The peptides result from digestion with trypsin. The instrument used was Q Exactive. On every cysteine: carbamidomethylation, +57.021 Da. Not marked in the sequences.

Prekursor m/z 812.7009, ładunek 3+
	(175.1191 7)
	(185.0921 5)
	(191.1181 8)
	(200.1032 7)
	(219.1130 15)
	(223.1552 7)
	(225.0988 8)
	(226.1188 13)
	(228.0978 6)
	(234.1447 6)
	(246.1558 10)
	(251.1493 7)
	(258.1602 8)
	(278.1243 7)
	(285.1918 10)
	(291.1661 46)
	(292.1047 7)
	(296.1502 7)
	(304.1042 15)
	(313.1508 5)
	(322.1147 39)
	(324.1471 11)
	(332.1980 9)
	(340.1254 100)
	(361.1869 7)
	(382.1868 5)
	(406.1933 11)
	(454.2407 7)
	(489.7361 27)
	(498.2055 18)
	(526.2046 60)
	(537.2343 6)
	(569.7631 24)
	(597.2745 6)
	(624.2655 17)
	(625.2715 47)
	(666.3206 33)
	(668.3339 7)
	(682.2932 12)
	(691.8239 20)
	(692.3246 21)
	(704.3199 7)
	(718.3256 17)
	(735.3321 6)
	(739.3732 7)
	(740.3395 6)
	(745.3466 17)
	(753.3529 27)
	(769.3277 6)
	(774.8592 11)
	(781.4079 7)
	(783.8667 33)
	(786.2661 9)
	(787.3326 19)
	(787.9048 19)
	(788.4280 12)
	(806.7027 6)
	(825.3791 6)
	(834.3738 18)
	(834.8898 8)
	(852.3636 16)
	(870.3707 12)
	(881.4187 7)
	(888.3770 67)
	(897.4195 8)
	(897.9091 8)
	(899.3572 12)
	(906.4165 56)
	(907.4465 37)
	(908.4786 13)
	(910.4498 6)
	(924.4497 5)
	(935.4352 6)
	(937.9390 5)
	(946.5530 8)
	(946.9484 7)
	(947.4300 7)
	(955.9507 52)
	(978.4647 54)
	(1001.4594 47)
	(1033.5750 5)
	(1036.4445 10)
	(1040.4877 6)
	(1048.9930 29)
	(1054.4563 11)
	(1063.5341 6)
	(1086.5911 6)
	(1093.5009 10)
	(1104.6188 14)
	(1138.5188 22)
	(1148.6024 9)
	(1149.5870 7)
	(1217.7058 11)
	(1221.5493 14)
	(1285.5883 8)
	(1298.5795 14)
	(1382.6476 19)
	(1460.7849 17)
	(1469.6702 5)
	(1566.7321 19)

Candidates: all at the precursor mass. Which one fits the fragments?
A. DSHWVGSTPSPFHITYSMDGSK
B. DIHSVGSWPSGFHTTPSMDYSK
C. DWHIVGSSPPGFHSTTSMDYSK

A, i.e. DSHWVGSTPSPFHITYSMDGSK.

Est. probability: 99%
Assignments:
185.0921,internal PS
223.1552,internal HI-CO
225.0988,internal SH
234.1447,y_2+
251.1493,internal HI
291.1661,y_3+
296.1502,internal HW-CO
322.1147,b_3-H2O+
324.1471,internal HW
340.1254,b_3+
382.1868,internal PFH
406.1933,y_4+
498.2055,a_4+
526.2046,b_4+
537.2343,y_5+
569.7631,y_10++
597.2745,a_5+
624.2655,y_6+
625.2715,b_5+
682.2932,b_6+
691.8239,y_12++
692.3246,y_12++ iso1
718.3256,b_13++
745.3466,y_20+++
769.3277,b_7+
774.8592,b_14++
783.8667,y_14++
787.3326,y_7+
806.7027,prec-H2O+++
852.3636,b_8-H2O+
870.3707,b_8+
888.3770,y_8+
897.4195,y_17-H2O++
897.9091,b_16-H2O++
906.4165,y_17++
946.9484,y_18-H2O++
947.4300,y_18-NH3++
955.9507,y_18++
1001.4594,y_9+
1036.4445,b_10-H2O+
1048.9930,y_19++
1054.4563,b_10+
1138.5188,y_10+
1285.5883,y_11+
1298.5795,b_12+
1382.6476,y_12+
1469.6702,y_13+
1566.7321,y_14+